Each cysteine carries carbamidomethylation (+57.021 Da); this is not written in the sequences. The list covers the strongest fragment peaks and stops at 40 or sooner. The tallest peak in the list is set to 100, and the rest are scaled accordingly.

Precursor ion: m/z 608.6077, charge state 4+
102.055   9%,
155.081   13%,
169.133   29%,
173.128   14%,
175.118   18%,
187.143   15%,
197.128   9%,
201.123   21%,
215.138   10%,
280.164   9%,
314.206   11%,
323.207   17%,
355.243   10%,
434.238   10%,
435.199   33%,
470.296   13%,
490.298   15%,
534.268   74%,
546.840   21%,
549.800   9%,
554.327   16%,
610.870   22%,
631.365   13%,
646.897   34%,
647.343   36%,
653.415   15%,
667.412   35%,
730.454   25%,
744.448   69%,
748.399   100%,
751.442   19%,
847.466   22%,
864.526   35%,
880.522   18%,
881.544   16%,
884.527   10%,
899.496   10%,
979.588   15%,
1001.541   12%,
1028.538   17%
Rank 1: VRVPEGLLKDLLPGPVTLVMER
Reliability: almost certain
PTMs: none | Theoretical neutral mass: 2430.4032 Da | Precursor error: -0.6 ppm | Share of listed intensity explained: 69% | Cleavages seen: 13 of 21 | Taxon: Homo sapiens | Stretches of unproven order: V1-V3, P4-L7, K9-D10, T17-L18, M20-E21
Fragment assignments:
175.118  y1
435.199  y3
534.268  y4
748.399  y6
847.466  y7
1001.541  y9
549.800  y10²⁺
355.243  b3
751.442  b7
864.526  b8
554.327  b10²⁺
610.870  b11²⁺
667.412  b12²⁺
744.448  b14²⁺
155.081  internal-PG
169.133  internal-VP-CO
173.128  internal-VT-CO
187.143  internal-TL-CO
197.128  internal-VP
201.123  internal-VT
215.138  internal-TL
314.206  internal-VTL
470.296  internal-LLKD
102.055  immonium E

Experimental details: The sample was obtained from Homo sapiens. Proteolysis: trypsin. Fragmented by HCD.